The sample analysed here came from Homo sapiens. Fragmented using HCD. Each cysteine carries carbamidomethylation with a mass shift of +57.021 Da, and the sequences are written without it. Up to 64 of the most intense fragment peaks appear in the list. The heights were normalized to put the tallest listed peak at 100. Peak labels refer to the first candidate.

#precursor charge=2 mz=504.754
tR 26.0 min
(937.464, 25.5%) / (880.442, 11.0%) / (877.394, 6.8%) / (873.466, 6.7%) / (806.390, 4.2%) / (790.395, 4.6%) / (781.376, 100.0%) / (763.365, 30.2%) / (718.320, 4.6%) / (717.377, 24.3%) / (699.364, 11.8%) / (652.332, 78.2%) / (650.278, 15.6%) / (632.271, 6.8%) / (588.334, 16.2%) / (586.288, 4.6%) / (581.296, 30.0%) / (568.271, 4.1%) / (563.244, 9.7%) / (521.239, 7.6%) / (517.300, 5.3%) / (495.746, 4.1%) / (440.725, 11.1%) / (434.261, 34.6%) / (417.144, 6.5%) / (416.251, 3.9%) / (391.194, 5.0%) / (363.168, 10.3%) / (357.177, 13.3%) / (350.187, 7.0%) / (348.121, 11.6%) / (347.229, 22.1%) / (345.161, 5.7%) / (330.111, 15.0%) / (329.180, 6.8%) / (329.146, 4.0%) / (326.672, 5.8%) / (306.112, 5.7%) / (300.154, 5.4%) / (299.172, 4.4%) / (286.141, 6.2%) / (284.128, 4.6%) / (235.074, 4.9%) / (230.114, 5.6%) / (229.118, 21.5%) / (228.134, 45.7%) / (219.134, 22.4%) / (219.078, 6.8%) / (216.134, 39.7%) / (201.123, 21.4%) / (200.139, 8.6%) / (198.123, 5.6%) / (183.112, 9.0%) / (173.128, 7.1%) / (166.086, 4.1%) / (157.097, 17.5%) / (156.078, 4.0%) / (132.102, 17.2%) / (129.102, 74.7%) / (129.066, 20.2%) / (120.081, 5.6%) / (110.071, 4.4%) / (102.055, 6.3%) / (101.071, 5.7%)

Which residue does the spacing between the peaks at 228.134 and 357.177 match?
The step is 129.043; glutamate (E) has residue mass 129.043 and matches it.

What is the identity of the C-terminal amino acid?
Leucine or isoleucine (L/I)

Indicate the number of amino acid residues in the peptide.
10 residues long.

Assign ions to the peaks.
101.071,a2
102.055,immonium E
129.066,b2
129.102,GV-CO internal
132.102,y1
157.097,GV internal
198.123,SK-H2O internal
200.139,a3
201.123,y2-H2O
216.134,SK internal
219.078,AM(+15.99) internal
219.134,y2
228.134,b3
229.118,VE internal
235.074,M(+15.99)S internal
286.141,GVE internal
300.154,VEA internal
306.112,AM(+15.99)S internal
326.672,y6^2+
329.180,a4
330.111,EAM(+15.99)-H2O internal
345.161,M(+15.99)SK-H2O internal
347.229,y3
348.121,EAM(+15.99) internal
357.177,b4
363.168,M(+15.99)SK internal
391.194,y7^2+
416.251,y4-H2O
434.261,y4
440.725,y8^2+
495.746,prec-H2O^2+
517.300,y5-CH4SO
581.296,y5
588.334,y6-CH4SO
652.332,y6
717.377,y7-CH4SO
763.365,y7-H2O
781.376,y7
873.466,y9-CH4SO
880.442,y8
937.464,y9

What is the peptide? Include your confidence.
AGVEAM(+15.99)SKSL
Chance of being right: 0.99

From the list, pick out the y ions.
y1, y2, y3, y4, y5, y6, y7, y8 and y9.